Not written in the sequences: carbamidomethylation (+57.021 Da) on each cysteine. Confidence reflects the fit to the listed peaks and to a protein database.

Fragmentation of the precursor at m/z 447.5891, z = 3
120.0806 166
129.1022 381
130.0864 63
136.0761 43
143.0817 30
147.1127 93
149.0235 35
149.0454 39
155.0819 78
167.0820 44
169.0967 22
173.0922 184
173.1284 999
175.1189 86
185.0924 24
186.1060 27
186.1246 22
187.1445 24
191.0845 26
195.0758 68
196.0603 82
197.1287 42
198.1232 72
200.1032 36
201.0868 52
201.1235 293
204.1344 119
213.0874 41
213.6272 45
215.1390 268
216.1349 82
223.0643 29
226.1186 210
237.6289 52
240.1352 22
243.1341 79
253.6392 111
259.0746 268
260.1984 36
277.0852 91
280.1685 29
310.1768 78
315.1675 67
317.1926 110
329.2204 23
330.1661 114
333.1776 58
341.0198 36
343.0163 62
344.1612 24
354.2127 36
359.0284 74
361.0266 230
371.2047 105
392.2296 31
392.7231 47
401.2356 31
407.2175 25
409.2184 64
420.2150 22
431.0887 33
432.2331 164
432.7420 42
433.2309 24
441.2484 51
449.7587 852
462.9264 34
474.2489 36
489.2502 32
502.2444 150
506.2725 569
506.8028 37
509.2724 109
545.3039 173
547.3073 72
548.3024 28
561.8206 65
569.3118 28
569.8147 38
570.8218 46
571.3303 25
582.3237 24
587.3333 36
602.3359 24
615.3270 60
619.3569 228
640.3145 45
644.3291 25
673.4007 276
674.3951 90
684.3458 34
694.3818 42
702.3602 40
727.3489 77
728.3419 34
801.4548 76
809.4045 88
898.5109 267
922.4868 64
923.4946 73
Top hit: SLEIPQKLDAAR (prob. 99%)
PTMs: none
Bond coverage: 9 of 11
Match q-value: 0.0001
From protein: Vitellogenin domain-containing protein (apobb.1, A0A8C4GX89)
Taxon: Dicentrarchus labrax
Order taken from the database: S1-L2, L8-D9
Peaks accounted for: a2 173.1284 | y8^2 449.7587 | b2 201.1235 | y6 673.4007 | y8 898.5109 | y5 545.3039 | b3 330.1661 | y3 317.1926 | y1 175.1189 | y7 801.4548 | y10-H2O^2 561.8206 | y8-NH3^2 441.2484 | y7-NH3^2 392.7231 | y10^2 570.8218 | internal PQK 354.2127 | y7-H2O^2 392.2296 | y7^2 401.2356 | b10^2 548.3024 | internal PQKLD 582.3237
Probably mixed in: AESKIDFTLEGK, 3+, precursor 446.57. Ions: y1 147.1127 | b2 201.0868 | y2 204.1344 | y3 333.1776 | y5 547.3073 | b6 644.3291 | y6 694.3818 | y7 809.4045 | y8 922.4868

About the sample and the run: Source organism: Dicentrarchus labrax. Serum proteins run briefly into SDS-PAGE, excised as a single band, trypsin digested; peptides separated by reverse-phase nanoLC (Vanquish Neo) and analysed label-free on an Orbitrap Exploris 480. Sample details: material: blood serum. Proteins were subjected to digestion with trypsin. Data were collected on Orbitrap Exploris 480.